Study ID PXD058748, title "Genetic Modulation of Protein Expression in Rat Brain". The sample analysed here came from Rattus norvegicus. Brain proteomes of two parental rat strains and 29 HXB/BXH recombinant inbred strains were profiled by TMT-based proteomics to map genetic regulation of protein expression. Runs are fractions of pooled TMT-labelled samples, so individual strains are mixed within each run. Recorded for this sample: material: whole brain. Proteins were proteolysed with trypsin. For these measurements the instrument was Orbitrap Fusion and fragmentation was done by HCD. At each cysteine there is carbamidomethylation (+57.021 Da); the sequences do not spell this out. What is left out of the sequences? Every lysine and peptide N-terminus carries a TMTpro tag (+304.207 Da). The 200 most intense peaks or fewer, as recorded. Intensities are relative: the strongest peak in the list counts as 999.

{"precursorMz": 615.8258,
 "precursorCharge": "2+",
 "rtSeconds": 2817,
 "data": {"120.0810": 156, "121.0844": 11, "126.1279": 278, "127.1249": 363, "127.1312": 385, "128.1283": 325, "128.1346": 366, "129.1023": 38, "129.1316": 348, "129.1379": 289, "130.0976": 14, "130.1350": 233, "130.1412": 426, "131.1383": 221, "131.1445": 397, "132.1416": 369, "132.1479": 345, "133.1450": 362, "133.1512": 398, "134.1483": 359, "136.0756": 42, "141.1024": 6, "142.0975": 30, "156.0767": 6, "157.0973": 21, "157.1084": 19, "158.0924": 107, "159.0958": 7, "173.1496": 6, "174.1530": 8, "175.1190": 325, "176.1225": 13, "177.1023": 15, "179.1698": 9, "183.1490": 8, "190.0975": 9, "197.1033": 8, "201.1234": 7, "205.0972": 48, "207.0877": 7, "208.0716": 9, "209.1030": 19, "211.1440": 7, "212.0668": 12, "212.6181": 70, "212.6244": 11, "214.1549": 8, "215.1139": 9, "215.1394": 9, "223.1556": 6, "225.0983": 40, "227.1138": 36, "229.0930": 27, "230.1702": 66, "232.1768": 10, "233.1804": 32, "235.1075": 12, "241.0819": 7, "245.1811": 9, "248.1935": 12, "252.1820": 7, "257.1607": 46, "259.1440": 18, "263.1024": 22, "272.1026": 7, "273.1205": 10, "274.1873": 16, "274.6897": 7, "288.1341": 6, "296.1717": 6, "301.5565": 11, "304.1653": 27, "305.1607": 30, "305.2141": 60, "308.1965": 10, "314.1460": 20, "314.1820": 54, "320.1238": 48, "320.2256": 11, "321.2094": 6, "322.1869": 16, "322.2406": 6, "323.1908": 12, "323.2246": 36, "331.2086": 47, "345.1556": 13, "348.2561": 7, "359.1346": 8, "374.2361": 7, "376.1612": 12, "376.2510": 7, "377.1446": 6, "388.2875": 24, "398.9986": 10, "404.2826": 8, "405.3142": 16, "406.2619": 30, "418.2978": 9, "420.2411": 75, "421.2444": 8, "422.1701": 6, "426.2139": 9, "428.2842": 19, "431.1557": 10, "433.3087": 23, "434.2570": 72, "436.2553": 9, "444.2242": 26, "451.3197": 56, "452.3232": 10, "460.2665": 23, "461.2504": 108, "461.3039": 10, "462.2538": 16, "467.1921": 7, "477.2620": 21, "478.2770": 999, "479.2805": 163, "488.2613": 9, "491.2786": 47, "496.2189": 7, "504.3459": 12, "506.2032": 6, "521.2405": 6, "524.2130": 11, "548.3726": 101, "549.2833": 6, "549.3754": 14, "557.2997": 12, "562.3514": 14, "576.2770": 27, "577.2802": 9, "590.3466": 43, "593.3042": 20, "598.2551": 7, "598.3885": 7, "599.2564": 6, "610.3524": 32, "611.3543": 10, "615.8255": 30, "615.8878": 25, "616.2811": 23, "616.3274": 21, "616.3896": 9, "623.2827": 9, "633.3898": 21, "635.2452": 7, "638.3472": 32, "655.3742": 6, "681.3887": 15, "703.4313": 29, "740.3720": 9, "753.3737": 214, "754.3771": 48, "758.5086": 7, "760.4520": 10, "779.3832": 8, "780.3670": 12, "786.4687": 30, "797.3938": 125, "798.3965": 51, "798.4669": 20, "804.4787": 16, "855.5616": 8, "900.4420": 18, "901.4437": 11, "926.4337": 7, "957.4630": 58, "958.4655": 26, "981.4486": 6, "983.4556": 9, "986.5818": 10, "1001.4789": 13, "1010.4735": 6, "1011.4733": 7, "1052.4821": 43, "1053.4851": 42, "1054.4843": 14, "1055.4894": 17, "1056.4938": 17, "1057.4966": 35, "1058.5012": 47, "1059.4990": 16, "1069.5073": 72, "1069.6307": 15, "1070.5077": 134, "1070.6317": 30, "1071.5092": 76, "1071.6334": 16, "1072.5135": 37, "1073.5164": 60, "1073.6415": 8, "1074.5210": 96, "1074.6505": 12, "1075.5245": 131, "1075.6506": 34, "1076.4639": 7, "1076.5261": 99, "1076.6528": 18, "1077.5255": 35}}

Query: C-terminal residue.
Arginine (R)

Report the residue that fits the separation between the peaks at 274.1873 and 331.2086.
A residue mass of 57.0215, that of glycine (G), matches the observed gap of 57.0213.

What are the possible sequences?
EGFDFGVR - high

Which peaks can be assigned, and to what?
120.08	Imm-F
121.08	Imm-F isotope
126.13	tag reporter
127.12	tag reporter
127.13	tag reporter
128.13	tag reporter
128.13	tag reporter
129.10	internal GV-CO
129.13	tag reporter
129.14	tag reporter
130.14	tag reporter
130.14	tag reporter
131.14	tag reporter
131.14	tag reporter
132.14	tag reporter
132.15	tag reporter
133.15	tag reporter
133.15	tag reporter
134.15	tag reporter
157.10	internal GV
157.11	y1-H2O
158.09	y1-NH3
159.10	y1-NH3 isotope
175.12	y1
176.12	y1 isotope
177.10	internal GF-CO
205.10	internal GF
235.11	internal FD-CO
257.16	y2-NH3
263.10	internal FD
274.19	y2
304.17	internal FGV
305.21	whole tag
314.18	y3-NH3
320.12	internal GFD
331.21	y3
406.26	a1
434.26	b1
460.27	y4-H2O
461.25	y4-NH3
462.25	y4-NH3 isotope
467.19	internal GFDF
478.28	y4
479.28	y4 isotope
491.28	b2
576.28	y5-NH3
577.28	y5-NH3 isotope
593.30	y5
610.35	a3
611.35	a3 isotope
615.83	prec²⁺
616.33	prec²⁺ isotope
638.35	b3
740.37	y6
753.37	b4
754.38	b4 isotope
779.38	y7-H2O
780.37	y7-NH3
797.39	y7
798.40	y7 isotope
900.44	b5
901.44	b5 isotope
957.46	b6
958.47	b6 isotope

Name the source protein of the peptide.
Lysosomal-trafficking regulator (Lyst, A0A8I6B436), residues 3347 to 3354 (other genes whose proteins hold it: 2).

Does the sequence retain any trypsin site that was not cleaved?
The peptide contains none.